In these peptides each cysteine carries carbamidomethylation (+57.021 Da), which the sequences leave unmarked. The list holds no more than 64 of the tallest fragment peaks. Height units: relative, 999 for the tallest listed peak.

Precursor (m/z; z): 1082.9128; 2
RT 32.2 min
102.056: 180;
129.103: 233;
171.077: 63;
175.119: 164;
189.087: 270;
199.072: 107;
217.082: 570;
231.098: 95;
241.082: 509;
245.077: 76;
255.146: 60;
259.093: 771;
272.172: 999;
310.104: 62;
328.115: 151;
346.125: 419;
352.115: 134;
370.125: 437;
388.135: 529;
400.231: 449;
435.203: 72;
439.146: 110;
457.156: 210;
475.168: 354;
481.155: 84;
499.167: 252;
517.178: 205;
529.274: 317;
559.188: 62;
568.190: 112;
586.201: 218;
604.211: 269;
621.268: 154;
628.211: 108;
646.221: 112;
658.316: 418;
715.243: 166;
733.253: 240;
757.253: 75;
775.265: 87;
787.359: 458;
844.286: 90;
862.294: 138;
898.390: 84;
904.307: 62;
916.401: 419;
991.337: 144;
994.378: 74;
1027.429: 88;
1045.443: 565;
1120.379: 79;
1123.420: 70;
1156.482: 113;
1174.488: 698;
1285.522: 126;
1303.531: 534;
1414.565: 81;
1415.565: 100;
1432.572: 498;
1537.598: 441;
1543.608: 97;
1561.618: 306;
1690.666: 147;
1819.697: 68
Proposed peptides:
  SEEEEEEEEEEEEEQPR [firm, 99%]
Modified residues: none | Intensity explained: 84% | Bond coverage: 15 of 16 | Organism: Homo sapiens | Precursor neutral mass: 2163.811 Da
Fragment annotation: 272.172 [y2]; 259.093 [int EE]; 1174.488 [y9]; 217.082 [b2]; 1045.443 [y8]; 1303.531 [y10]; 388.135 [int EEE]; 241.082 [int EE-H2O]; 1432.572 [y11]; 787.359 [y6]; 400.231 [y3]; 370.125 [int EEE-H2O]; 346.125 [b3]; 916.401 [y7]; 658.316 [y5]; 475.168 [b4]; 529.274 [y4]; 1561.618 [y12]; 189.087 [a2]; 604.211 [b5]; 733.253 [b6]; 586.201 [b5-H2O]; 457.156 [b4-H2O]; 517.178 [int EEEE]; 102.056 [imm E]; 715.243 [b6-H2O]; 175.119 [y1]; 328.115 [b3-H2O]; 1690.666 [y13]; 991.337 [b8]; 862.294 [b7]; 1285.522 [y10-H2O]; 1156.482 [y9-H2O]; 199.072 [b2-H2O]; 1415.565 [y11-H2O iso1]; 1543.608 [y12-H2O]; 231.098 [int EE-CO]; 844.286 [b7-H2O]; 1027.429 [y8-H2O]; 898.390 [y7-H2O]; 1414.565 [y11-H2O]; 1120.379 [b9]; 1819.697 [y14]; 255.146 [y2-NH3]

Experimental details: The sample under study is from Homo sapiens. Digestion of the proteins employed trypsin. The method of fragmentation was HCD.